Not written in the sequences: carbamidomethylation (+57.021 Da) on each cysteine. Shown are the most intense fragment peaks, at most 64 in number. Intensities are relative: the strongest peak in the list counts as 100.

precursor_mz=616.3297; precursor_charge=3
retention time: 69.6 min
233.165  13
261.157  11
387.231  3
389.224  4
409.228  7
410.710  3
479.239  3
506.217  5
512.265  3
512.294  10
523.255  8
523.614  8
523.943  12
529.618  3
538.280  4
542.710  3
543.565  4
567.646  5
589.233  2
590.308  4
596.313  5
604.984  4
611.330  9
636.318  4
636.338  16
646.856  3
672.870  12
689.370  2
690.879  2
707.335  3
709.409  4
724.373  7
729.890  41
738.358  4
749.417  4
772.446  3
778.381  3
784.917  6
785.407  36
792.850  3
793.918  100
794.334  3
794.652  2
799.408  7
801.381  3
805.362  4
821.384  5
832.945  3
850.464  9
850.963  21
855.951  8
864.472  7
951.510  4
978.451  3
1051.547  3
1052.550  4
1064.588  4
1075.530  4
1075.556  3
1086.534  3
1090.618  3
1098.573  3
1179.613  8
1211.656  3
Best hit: FIQNIRPDNILDFNK - 99%
Elemental formula: C84H131N23O24
Theoretical neutral mass: 1845.9737 Da
Precursor mass error: -3.5 ppm
Bond coverage: 9 of 14
Marked peaks:
233.165  13 a2
261.157  11 b2
387.231  3 none
389.224  4 b3
409.228  7 none
410.710  3 none
479.239  3 none
506.217  5 y4-NH3
512.265  3 none
512.294  10 QNIR internal
523.255  8 y4
523.614  8 none
523.943  12 none
529.618  3 y13 3+
538.280  4 y9 2+
542.710  3 none
543.565  4 none
567.646  5 none
589.233  2 none
590.308  4 none
596.313  5 none
604.984  4 none
611.330  9 none
636.318  4 none
636.338  16 y5
646.856  3 none
672.870  12 y11 2+
689.370  2 none
690.879  2 none
707.335  3 none
709.409  4 none
724.373  7 none
729.890  41 y12 2+
738.358  4 none
749.417  4 y6
772.446  3 b6
778.381  3 none
784.917  6 b13-H2O 2+
785.407  36 b13-NH3 2+
792.850  3 none
793.918  100 b13 2+
794.334  3 none
794.652  2 none
799.408  7 none
801.381  3 none
805.362  4 none
821.384  5 none
832.945  3 none
850.464  9 y14 2+
850.963  21 none
855.951  8 none
864.472  7 none
951.510  4 none
978.451  3 none
1051.547  3 none
1052.550  4 none
1064.588  4 none
1075.530  4 y9
1075.556  3 none
1086.534  3 none
1090.618  3 none
1098.573  3 b9
1179.613  8 none
1211.656  3 b10

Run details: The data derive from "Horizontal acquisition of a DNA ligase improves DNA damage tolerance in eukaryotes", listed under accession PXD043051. In terms of species, the sample is from Adineta vaga. Conditions of this sample: material: whole animal soluble protein extract. Protease: trypsin. Data acquired on timsTOF Pro.